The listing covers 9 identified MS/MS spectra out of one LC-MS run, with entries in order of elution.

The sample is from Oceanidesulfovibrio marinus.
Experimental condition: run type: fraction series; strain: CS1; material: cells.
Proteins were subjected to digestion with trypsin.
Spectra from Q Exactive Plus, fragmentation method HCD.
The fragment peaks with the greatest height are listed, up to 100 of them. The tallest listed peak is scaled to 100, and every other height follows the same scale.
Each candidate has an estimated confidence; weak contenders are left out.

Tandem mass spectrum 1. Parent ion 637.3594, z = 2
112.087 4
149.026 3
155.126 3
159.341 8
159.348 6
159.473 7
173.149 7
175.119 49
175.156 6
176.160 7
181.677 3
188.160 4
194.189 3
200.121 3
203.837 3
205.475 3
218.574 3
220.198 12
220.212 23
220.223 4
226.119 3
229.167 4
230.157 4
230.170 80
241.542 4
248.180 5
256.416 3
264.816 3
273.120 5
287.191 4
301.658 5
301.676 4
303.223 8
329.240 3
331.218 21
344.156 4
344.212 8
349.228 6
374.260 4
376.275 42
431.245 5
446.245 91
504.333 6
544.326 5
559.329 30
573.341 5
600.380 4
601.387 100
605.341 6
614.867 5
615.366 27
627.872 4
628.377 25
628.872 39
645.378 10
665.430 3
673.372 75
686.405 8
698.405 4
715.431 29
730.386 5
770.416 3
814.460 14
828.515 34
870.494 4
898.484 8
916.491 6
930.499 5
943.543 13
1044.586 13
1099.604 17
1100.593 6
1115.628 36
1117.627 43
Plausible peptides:
1. [TMT6plex]-NSLAAQVADR, fairly high, 90%
What each peak is: [(175.119, "y1+"), (730.386, "y7+"), (930.499, "y9+"), (344.212, "b1+"), (431.245, "b2+"), (544.326, "b3+"), (615.366, "b4+"), (686.405, "b5+"), (814.460, "b6+"), (1099.604, "b9+"), (273.120, "y2-NH3+"), (344.156, "y3-NH3+"), (112.087, "R-NH3 immonium"), (230.170, "whole tag")]
Likely co-fragmented peptide: [TMT6plex]-TDLNPQK[TMT6plex]/2 at m/z 637.38, with y1+ 376.275, b2+ 446.245, y2+ 504.333, b3+ 559.329, y3+ 601.387, b4+ 673.372, y4+ 715.431, y5+ 828.515, b6+ 898.484, y6+ 943.543

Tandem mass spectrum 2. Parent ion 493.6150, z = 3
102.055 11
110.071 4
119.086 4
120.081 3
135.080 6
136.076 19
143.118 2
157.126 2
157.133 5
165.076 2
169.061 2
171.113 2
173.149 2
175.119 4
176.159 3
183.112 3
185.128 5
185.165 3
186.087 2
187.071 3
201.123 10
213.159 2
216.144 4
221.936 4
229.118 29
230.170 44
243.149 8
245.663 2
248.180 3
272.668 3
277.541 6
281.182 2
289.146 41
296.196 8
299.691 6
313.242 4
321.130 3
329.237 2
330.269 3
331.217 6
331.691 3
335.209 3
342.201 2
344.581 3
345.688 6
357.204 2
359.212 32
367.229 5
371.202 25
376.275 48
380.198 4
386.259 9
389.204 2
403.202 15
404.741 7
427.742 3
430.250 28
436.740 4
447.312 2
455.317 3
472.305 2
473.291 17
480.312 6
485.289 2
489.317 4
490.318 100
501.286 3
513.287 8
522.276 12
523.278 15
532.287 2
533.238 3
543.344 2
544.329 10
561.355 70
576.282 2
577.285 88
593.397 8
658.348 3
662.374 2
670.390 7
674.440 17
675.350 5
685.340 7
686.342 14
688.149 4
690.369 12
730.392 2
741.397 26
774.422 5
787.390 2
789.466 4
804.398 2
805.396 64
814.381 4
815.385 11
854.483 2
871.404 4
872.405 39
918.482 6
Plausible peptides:
1. [TMT6plex]-EAM[Oxidation]LDLANK[TMT6plex], high, 99%
What each peak is: [(376.275, "y1+"), (490.318, "y2+"), (245.663, "y2++"), (561.355, "y3+"), (281.182, "y3++"), (674.440, "y4+"), (789.466, "y5+"), (359.212, "b1+"), (430.250, "b2+"), (577.285, "b3+"), (690.369, "b4+"), (805.396, "b5+"), (918.482, "b6+"), (472.305, "y2-H2O+"), (473.291, "y2-NH3+"), (543.344, "y3-H2O+"), (544.329, "y3-NH3+"), (272.668, "y3-NH3++"), (513.287, "b3-CH4SO+"), (741.397, "b5-CH4SO+"), (787.390, "b5-H2O+"), (854.483, "b6-CH4SO+"), (331.217, "a1+"), (662.374, "a4+"), (157.133, "LA-CO internal"), (185.128, "LA internal"), (186.087, "AN internal"), (201.123, "LD-CO internal"), (229.118, "LD internal"), (342.201, "LDL internal"), (102.055, "E immonium"), (230.170, "whole tag")]

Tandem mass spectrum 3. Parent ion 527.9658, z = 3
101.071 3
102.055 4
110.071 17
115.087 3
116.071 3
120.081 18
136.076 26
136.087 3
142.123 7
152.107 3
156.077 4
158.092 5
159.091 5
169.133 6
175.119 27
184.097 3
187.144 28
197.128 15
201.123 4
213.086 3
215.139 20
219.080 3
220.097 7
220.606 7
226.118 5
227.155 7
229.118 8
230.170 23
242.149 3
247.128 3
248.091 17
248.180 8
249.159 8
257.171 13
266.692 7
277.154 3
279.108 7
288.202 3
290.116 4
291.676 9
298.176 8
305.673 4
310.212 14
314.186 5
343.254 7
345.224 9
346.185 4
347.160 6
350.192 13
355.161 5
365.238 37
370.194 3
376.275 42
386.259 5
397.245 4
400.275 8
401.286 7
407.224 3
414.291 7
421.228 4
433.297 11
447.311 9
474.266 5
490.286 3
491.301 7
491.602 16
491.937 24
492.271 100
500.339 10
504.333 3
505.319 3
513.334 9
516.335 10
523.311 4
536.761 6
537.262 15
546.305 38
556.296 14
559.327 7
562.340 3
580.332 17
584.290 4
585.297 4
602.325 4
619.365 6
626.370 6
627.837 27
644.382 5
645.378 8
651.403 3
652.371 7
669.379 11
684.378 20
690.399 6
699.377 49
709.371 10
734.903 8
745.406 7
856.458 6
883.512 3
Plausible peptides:
1. [TMT6plex]-LTLYYPQEIGR, fairly high, 90%
What each peak is: [(175.119, "y1+"), (345.224, "y3+"), (474.266, "y4+"), (602.325, "y5+"), (699.377, "y6+"), (350.192, "y6++"), (343.254, "b1+"), (883.512, "b5+"), (158.092, "y1-NH3+"), (585.297, "y5-NH3+"), (101.071, "Q immonium"), (102.055, "E immonium"), (136.076, "Y immonium"), (230.170, "whole tag")]

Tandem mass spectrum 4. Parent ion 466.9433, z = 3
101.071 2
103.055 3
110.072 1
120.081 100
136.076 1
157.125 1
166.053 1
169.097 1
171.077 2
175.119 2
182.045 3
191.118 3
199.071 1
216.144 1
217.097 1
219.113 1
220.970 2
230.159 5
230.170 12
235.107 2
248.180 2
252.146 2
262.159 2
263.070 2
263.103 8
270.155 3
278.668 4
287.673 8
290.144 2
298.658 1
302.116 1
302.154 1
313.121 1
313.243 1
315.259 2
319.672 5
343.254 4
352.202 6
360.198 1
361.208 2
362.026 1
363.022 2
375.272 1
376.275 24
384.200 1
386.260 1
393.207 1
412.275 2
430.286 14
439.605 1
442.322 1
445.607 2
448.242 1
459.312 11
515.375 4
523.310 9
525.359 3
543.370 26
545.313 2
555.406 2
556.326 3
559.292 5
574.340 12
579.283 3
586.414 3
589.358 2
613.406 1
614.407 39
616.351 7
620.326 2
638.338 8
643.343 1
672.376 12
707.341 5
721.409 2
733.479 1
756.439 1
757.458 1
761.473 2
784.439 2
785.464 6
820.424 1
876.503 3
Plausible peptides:
1. [TMT6plex]-LSLAFDM[Oxidation]K[TMT6plex], high, 99%
What each peak is: [(376.275, "y1+"), (523.310, "y2+"), (262.159, "y2++"), (638.338, "y3+"), (319.672, "y3++"), (393.207, "y4++"), (343.254, "b1+"), (430.286, "b2+"), (543.370, "b3+"), (614.407, "b4+"), (761.473, "b5+"), (876.503, "b6+"), (459.312, "y2-CH4SO+"), (230.159, "y2-CH4SO++"), (574.340, "y3-CH4SO+"), (620.326, "y3-H2O+"), (287.673, "y3-CH4SO++"), (721.409, "y4-CH4SO+"), (361.208, "y4-CH4SO++"), (384.200, "y4-H2O++"), (412.275, "b2-H2O+"), (525.359, "b3-H2O+"), (315.259, "a1+"), (515.375, "a3+"), (586.414, "a4+"), (733.479, "a5+"), (445.607, "precursor-CH4SO+++"), (191.118, "AF-CO internal"), (219.113, "AF internal"), (235.107, "FD-CO internal"), (263.070, "DM[Oxidation] internal"), (263.103, "FD internal"), (120.081, "F immonium"), (230.170, "whole tag")]

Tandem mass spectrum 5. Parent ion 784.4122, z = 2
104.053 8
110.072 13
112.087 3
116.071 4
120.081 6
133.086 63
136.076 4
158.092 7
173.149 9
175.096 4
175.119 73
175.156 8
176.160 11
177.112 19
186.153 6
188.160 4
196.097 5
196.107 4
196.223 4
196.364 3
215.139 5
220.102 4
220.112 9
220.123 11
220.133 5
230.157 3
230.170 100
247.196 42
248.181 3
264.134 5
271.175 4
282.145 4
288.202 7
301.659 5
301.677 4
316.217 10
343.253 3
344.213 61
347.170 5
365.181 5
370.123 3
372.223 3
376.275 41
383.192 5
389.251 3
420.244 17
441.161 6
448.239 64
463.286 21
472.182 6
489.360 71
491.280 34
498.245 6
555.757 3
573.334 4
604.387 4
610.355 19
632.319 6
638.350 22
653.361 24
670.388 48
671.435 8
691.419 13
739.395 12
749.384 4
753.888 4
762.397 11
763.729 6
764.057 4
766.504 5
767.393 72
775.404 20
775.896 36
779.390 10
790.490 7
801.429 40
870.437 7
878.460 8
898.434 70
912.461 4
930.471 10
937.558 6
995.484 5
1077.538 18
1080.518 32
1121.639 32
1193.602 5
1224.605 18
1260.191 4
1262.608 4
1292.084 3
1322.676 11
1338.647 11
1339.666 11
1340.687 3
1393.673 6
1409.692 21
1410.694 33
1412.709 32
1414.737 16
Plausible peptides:
1. [TMT6plex]-NFFEMPPSTIR, high, 99%
What each peak is: [(175.119, "y1+"), (288.202, "y2+"), (389.251, "y3+"), (573.334, "y5+"), (670.388, "y6+"), (801.429, "y7+"), (930.471, "y8+"), (1077.538, "y9+"), (1224.605, "y10+"), (344.213, "b1+"), (491.280, "b2+"), (638.350, "b3+"), (767.393, "b4+"), (898.434, "b5+"), (995.484, "b6+"), (158.092, "y1-NH3+"), (271.175, "y2-NH3+"), (372.223, "y3-NH3+"), (653.361, "y6-NH3+"), (912.461, "y8-H2O+"), (749.384, "b4-H2O+"), (1262.608, "b9-H2O+"), (316.217, "a1+"), (463.286, "a2+"), (610.355, "a3+"), (739.395, "a4+"), (870.437, "a5+"), (775.404, "precursor-H2O++"), (775.896, "precursor-NH3++"), (215.139, "TI internal"), (264.134, "PPS-H2O internal"), (282.145, "PPS internal"), (383.192, "PPST internal"), (104.053, "M immonium"), (112.087, "R-NH3 immonium"), (120.081, "F immonium"), (230.170, "whole tag")]

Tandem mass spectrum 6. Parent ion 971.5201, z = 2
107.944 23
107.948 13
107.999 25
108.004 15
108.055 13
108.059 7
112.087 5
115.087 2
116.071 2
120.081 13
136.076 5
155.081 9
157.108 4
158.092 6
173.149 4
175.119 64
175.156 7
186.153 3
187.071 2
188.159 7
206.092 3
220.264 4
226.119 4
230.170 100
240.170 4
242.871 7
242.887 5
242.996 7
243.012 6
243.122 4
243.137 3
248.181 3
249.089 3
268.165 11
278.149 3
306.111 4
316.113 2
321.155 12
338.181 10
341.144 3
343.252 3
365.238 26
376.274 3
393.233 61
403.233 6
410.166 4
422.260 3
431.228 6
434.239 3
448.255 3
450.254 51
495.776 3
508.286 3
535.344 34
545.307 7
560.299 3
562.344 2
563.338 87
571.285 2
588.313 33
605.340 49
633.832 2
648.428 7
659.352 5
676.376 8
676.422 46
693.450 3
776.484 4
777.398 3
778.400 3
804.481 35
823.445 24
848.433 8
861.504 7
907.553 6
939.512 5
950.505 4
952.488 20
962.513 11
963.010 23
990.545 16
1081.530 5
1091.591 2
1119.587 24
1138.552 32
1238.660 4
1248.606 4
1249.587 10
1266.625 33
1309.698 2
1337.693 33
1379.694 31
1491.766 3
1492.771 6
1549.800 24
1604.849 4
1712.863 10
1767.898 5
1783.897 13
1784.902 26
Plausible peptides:
1. [TMT6plex]-YGIIQGEEFAPGLYR, high, 99%
What each peak is: [(175.119, "y1+"), (338.181, "y2+"), (508.286, "y4+"), (605.340, "y5+"), (676.376, "y6+"), (823.445, "y7+"), (952.488, "y8+"), (1081.530, "y9+"), (1138.552, "y10+"), (1379.694, "y12+"), (1492.771, "y13+"), (1549.800, "y14+"), (393.233, "b1+"), (450.254, "b2+"), (563.338, "b3+"), (676.422, "b4+"), (804.481, "b5+"), (861.504, "b6+"), (990.545, "b7+"), (1119.587, "b8+"), (1337.693, "b10+"), (1491.766, "b12+"), (1604.849, "b13+"), (1767.898, "b14+"), (157.108, "y1-H2O+"), (158.092, "y1-NH3+"), (321.155, "y2-NH3+"), (434.239, "y3-NH3+"), (588.313, "y5-NH3+"), (659.352, "y6-NH3+"), (1248.606, "y11-H2O+"), (1249.587, "y11-NH3+"), (365.238, "a1+"), (422.260, "a2+"), (535.344, "a3+"), (648.428, "a4+"), (776.484, "a5+"), (1091.591, "a8+"), (1309.698, "a10+"), (962.513, "precursor-H2O++"), (963.010, "precursor-NH3++"), (155.081, "PG internal"), (187.071, "GE internal"), (226.119, "APG internal"), (268.165, "PGL internal"), (316.113, "GEE internal"), (431.228, "PGLY internal"), (112.087, "R-NH3 immonium"), (120.081, "F immonium"), (136.076, "Y immonium"), (230.170, "whole tag")]

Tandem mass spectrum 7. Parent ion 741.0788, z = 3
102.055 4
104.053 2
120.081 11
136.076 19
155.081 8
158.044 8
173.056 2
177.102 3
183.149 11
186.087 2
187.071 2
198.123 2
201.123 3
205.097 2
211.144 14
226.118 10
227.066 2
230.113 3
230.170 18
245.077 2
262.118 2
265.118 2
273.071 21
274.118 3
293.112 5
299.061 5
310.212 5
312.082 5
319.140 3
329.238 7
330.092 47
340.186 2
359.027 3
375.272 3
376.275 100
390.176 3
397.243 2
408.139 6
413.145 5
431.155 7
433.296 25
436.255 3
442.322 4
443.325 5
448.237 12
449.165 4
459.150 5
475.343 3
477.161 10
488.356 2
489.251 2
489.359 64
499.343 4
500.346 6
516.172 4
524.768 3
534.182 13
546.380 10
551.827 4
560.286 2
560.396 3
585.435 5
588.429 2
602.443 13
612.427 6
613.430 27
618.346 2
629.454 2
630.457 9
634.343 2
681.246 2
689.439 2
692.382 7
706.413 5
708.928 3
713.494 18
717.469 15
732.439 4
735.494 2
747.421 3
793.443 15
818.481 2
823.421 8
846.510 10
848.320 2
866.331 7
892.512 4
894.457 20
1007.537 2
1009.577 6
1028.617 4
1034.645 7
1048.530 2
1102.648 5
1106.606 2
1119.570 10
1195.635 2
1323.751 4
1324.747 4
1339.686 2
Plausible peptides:
1. [TMT6plex]-LYADMAPGAPLVSC[Carbamidomethyl]IGK[TMT6plex], high, 99%
What each peak is: [(376.275, "y1+"), (433.296, "y2+"), (546.380, "y3+"), (706.413, "y4+"), (793.443, "y5+"), (892.512, "y6+"), (1102.648, "y8+"), (551.827, "y8++"), (692.382, "b4+"), (823.421, "b5+"), (894.457, "b6+"), (1048.530, "b8+"), (1119.570, "b9+"), (226.118, "APG internal"), (310.212, "PLV internal"), (397.243, "PLVS internal"), (436.255, "PGAPL internal"), (104.053, "M immonium"), (136.076, "Y immonium"), (230.170, "whole tag")]

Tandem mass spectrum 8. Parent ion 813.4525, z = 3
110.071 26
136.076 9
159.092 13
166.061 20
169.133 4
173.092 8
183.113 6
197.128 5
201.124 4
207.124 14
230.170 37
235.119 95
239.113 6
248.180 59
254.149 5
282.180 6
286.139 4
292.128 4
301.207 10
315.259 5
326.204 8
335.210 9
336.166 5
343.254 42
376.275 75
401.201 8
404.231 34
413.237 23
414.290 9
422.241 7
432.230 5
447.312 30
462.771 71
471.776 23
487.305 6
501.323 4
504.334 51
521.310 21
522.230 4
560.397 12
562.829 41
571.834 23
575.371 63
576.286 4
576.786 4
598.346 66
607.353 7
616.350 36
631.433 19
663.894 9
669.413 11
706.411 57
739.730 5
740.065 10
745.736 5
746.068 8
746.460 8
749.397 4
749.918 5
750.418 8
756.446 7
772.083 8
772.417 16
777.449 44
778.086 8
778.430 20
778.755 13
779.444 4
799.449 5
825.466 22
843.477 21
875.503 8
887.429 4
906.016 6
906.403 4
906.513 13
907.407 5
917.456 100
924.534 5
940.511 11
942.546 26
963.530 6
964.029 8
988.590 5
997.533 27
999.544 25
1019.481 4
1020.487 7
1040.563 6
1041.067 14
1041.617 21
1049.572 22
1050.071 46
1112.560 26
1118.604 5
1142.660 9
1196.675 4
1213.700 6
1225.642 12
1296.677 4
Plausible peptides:
1. [TMT6plex]-IPGTASSVVTALDGYAMAQK[TMT6plex], high, 99%
What each peak is: [(376.275, "y1+"), (504.334, "y2+"), (575.371, "y3+"), (706.411, "y4+"), (777.449, "y5+"), (940.511, "y6+"), (997.533, "y7+"), (1112.560, "y8+"), (1225.642, "y9+"), (1296.677, "y10+"), (343.254, "b1+"), (669.413, "b5+"), (756.446, "b6+"), (843.477, "b7+"), (942.546, "b8+"), (1041.617, "b9+"), (1142.660, "b10+"), (1213.700, "b11+"), (487.305, "y2-NH3+"), (825.466, "b7-H2O+"), (924.534, "b8-H2O+"), (315.259, "a1+"), (286.139, "LDG internal"), (292.128, "GYA internal"), (401.201, "TALD internal"), (136.076, "Y immonium"), (230.170, "whole tag")]

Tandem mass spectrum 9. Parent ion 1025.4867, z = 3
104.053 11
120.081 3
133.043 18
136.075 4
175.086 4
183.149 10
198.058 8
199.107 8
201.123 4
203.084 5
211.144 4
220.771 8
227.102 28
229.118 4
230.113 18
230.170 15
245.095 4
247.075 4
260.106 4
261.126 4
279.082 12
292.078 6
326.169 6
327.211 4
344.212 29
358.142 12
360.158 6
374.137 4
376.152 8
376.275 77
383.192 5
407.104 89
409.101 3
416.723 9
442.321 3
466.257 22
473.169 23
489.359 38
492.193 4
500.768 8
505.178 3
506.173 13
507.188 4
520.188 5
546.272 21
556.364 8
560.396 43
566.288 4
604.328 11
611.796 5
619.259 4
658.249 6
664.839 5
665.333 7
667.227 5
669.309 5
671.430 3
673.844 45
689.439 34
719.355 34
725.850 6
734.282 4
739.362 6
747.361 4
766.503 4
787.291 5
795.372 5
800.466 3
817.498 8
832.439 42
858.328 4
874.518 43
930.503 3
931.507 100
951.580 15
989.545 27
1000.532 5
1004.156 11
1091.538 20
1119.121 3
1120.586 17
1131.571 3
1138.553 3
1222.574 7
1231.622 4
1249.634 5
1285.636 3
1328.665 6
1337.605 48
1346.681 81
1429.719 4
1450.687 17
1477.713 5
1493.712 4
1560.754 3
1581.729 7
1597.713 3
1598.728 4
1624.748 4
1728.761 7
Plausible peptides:
1. [TMT6plex]-NPYDLVC[Carbamidomethyl]MDIMM[Oxidation]PEMDGQEALK[TMT6plex], fairly high, 90%
2. [TMT6plex]-NPYDLVC[Carbamidomethyl]MDIM[Oxidation]MPEMDGQEALK[TMT6plex], very low, 10%
Positional isomers that this scan does not fully resolve.
What each peak is for the leading candidate: [(376.275, "y1+"), (489.359, "y2+"), (560.396, "y3+"), (689.439, "y4+"), (817.498, "y5+"), (874.518, "y6+"), (989.545, "y7+"), (1120.586, "y8+"), (1249.634, "y9+"), (1346.681, "y10+"), (673.844, "y10++"), (1493.712, "y11+"), (747.361, "y11++"), (1624.748, "y12+"), (344.212, "b1+"), (604.328, "b3+"), (719.355, "b4+"), (832.439, "b5+"), (931.507, "b6+"), (1091.538, "b7+"), (1222.574, "b8+"), (1337.605, "b9+"), (1450.687, "b10+"), (1581.729, "b11+"), (1728.761, "b12+"), (671.430, "y4-H2O+"), (800.466, "y5-NH3+"), (1231.622, "y9-H2O+"), (1328.665, "y10-H2O+"), (664.839, "y10-H2O++"), (665.333, "y10-NH3++"), (1429.719, "y11-CH4SO+"), (1560.754, "y12-CH4SO+"), (1004.156, "precursor-CH4SO+++"), (199.107, "PE-CO internal"), (201.123, "DL-CO internal"), (227.102, "PE internal"), (229.118, "DL internal"), (245.095, "M[Oxidation]P internal"), (247.075, "MD internal"), (260.106, "VC[Carbamidomethyl] internal"), (279.082, "MM[Oxidation] internal"), (292.078, "C[Carbamidomethyl]M internal"), (358.142, "PEM internal"), (360.158, "MDI internal"), (374.137, "M[Oxidation]PE internal"), (376.152, "PYD internal"), (407.104, "C[Carbamidomethyl]MD internal"), (473.169, "PEMD internal"), (505.178, "MM[Oxidation]PE internal"), (506.173, "VC[Carbamidomethyl]MD internal"), (520.188, "C[Carbamidomethyl]MDI internal"), (658.249, "PEMDGQ internal"), (104.053, "M immonium"), (133.043, "C(cam) immonium"), (136.075, "Y immonium"), (230.170, "whole tag")]